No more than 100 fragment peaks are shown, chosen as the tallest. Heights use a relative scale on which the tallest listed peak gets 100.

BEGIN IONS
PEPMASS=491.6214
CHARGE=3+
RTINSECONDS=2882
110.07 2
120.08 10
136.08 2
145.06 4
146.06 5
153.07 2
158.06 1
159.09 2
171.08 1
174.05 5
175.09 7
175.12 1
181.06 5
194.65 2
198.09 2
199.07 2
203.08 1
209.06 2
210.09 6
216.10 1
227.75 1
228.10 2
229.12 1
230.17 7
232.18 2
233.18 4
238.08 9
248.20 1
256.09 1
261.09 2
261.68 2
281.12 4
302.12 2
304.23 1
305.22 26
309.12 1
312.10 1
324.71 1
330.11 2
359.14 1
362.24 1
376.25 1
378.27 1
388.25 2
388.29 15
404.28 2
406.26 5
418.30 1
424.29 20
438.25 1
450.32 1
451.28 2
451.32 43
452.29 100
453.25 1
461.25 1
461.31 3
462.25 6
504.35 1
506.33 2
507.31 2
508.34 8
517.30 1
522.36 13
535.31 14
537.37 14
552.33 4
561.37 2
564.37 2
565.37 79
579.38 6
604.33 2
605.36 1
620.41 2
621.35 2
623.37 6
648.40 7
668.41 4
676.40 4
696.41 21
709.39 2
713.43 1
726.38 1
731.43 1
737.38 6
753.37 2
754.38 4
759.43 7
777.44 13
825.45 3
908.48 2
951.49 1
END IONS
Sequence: (+304.21)-FIMES(-18.01)GAK(+304.21)
Chance of being right: 90%
Modifications: a TMTpro tag on the N-terminus, dehydration on S5 and a TMTpro tag on K8; Chemical formula: C55[13C]14H111N11[15N]4O17S; Theoretical neutral mass: 1471.8354 Da; Precursor mass error: +4.7 ppm; Matched intensity: 69%; Bond coverage: 7 of 7; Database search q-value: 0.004; Source protein: Small ribosomal subunit protein uS3 (RPS3, P23396); Protein positions: 125-132; Protein's organism: Homo sapiens; Measured neutral mass: 1471.842 Da; Residues whose order the peaks leave open: none
Peaks accounted for: 452.29 = b1; 565.37 = b2; 451.32 = y1; 305.22 = intact tag; 696.41 = b3; 424.29 = a1; 537.37 = a2; 522.36 = y2; 777.44 = y5; 120.08 = imm(F); 238.08 = int. ES(-18.01)G-H2O; 759.43 = y5-H2O; 648.40 = y4; 579.38 = y3; 181.06 = int. ES(-18.01)-H2O; 668.41 = a3; 825.45 = b4; 199.07 = int. ES(-18.01); 561.37 = y3-H2O; 198.09 = int. S(-18.01)GA; 330.11 = int. MES(-18.01); 261.68 = y2^2; 261.09 = int. ME; 908.48 = y6; 312.10 = int. MES(-18.01)-H2O; 171.08 = int. ES(-18.01)-CO; 951.49 = b6; 256.09 = int. ES(-18.01)G; 504.35 = y2-H2O; 324.71 = y4^2

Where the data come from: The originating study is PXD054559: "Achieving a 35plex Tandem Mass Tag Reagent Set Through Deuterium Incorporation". Biological source: Homo sapiens. Recorded for this sample: material: cells. Proteolytic enzyme: trypsin. MS/MS fragmentation: HCD.